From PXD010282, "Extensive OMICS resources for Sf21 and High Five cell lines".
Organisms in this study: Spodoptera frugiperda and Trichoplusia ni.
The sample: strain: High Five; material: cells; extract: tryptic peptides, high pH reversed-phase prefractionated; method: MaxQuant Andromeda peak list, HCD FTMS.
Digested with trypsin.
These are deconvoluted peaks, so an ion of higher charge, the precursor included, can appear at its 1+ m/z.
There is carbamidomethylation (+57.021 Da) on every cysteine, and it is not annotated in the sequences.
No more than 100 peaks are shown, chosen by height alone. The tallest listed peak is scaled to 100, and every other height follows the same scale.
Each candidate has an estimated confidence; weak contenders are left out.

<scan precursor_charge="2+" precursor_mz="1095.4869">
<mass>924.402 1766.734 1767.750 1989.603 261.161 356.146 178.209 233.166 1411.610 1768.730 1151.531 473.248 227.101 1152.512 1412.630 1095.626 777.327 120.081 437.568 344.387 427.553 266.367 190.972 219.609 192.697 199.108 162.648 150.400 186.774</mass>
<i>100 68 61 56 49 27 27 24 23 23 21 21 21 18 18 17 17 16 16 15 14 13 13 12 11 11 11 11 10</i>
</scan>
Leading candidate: IFYPEEMEQVFCGSPSGGR
Assignment confidence: 90%
PTMs: only the fixed ones | Monoisotopic mass: 2188.9558 Da | Precursor error: +1.6 ppm | Explained intensity: 62% | Bonds covered: 7 of 18 | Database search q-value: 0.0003 | Observed mass: 2188.959 Da | Order taken from the database: I1-F2, P4-E6, M7-E8, Q9-V10, C12-S14, P15-R19
Assigned peaks:
F immonium: 120.081
internal-PE-CO: 199.108
internal-PE: 227.101
a2: 233.166
b2: 261.161
internal-PEE: 356.146
y5: 473.248
y8: 777.327
y9: 924.402
y11: 1151.531
y13: 1411.610
y16: 1766.734
y16 isotope: 1767.750